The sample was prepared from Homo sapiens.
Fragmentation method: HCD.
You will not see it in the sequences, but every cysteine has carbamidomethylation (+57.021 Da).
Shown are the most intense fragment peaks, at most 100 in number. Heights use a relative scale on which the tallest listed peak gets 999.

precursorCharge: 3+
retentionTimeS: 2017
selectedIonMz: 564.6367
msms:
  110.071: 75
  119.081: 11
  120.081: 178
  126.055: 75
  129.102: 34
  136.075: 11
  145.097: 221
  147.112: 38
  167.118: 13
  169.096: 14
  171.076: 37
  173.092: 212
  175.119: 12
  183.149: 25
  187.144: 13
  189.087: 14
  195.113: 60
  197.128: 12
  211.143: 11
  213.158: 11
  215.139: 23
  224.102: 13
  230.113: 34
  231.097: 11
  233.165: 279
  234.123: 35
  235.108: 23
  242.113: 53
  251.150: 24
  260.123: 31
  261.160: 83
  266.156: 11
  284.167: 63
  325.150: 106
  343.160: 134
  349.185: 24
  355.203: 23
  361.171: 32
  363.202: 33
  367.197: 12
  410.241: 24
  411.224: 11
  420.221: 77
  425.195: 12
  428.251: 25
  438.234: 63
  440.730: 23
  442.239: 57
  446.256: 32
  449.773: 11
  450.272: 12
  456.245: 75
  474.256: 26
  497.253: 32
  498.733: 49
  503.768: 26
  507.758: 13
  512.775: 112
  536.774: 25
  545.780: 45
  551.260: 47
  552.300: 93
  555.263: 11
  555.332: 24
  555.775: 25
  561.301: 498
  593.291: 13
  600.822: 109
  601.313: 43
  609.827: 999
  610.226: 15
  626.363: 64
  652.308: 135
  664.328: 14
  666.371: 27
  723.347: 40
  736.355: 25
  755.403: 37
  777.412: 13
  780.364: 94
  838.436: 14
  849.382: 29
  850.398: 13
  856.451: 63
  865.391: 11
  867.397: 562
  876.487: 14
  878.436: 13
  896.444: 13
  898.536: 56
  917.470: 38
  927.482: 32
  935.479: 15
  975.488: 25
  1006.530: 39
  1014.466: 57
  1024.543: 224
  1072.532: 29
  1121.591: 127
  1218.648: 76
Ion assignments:
609.827,y12²⁺
561.301,y11²⁺
1024.543,y10
145.097,a2
173.092,b2
343.160,b4-H2O
1121.591,y11
512.775,y10²⁺
600.822,y12-H2O²⁺
552.300,y11-H2O²⁺
420.221,y8-NH3²⁺
1218.648,y12
110.071,immonium H
456.245,b5-H2O
626.363,y6
856.451,y8
195.113,internal PP
442.239,y4
242.113,b3-H2O
601.313,y12-NH3²⁺
1006.530,y10-H2O
147.112,y1
171.076,internal ST-H2O
755.403,y7
129.102,y1-H2O
363.202,internal PPPA
361.171,b4
927.482,y9
260.123,b3
666.371,y13²⁺
474.256,b5
503.768,y10-H2O²⁺
183.149,internal IP-CO
215.139,internal TI
355.203,y3
838.436,y8-H2O
189.087,internal ST
169.096,internal PA
187.144,internal TI-CO
593.291,internal PPPATE
167.118,internal PP-CO
367.197,internal PPAT
197.128,internal TI-H2O
211.143,internal IP
231.097,internal TE
Best match: TASTIPPPATEAISAHK (99%)
Modifications: none
Elemental formula: C74H122N20O25
Error: -0.4 ppm
Matched intensity: 60%
Bond coverage: 13 of 16
Protein: Chromaffin granule amine transporter (SLC18A1, P54219)
Observed mass: 1690.888 Da